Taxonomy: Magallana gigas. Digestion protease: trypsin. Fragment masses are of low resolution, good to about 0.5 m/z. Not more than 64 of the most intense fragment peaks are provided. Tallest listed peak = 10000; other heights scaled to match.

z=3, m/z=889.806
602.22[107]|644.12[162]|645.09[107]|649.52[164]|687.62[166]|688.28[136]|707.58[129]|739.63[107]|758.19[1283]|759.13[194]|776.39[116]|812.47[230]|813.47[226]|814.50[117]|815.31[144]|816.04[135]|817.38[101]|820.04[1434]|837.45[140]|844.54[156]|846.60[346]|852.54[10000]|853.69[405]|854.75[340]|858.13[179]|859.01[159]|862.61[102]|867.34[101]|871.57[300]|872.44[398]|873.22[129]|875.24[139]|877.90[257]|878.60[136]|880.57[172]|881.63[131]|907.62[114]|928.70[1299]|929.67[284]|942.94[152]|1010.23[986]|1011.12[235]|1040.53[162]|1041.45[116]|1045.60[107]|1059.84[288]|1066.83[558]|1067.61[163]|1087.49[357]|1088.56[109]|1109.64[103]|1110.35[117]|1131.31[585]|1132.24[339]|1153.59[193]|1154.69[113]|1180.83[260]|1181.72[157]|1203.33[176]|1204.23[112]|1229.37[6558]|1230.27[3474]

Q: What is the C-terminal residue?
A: R (arginine).

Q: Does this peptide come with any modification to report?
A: None.

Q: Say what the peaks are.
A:
  1087.49 y9
  758.19 y13(2+)
  928.70 y16(2+)
  1010.23 y17(2+)
  1066.83 y18(2+)
  1131.31 y19(2+)
  1180.83 y20(2+)
  1229.37 y21(2+)
  820.04 y21(3+)
  852.54 y22(3+)
  812.47 b7
  1088.56 y9 13C

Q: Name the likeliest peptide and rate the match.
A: IPPVELYPEDTPTKPLNAQELFR 99%

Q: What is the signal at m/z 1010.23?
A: The peak at m/z 1010.23 is assigned to y17(2+), which represents the last 17 residues (YPEDTPTKPLNAQELFR), charge 2+.

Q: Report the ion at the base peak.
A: m/z 852.54 is y22(3+): the last 22 residues (PPVELYPEDTPTKPLNAQELFR), charge 3+.

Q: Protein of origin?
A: Peroxiredoxin-5 (CGI_10017617, K1PVC4), residues 37 to 59.

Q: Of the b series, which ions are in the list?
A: b7.